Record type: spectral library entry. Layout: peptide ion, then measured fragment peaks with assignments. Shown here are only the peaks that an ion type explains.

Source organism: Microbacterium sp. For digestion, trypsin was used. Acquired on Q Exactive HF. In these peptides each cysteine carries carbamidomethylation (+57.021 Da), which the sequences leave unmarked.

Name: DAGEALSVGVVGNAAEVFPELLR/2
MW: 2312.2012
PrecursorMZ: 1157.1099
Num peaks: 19
175.119 28 y1
187.072 14 b2
201.086 10 int EA
244.094 8 b3
258.109 59 int AGE
329.148 11 int AGEA
373.135 9 b4
444.176 28 b5
557.259 15 b6
627.380 68 y5
644.294 9 b7
774.458 52 y6
1002.561 15 y8
1073.599 29 y9
1258.686 13 y11
1315.696 67 y12
1316.707 100 y12 isotope
1414.760 45 y13
1570.844 62 y15
ID confidence: 99%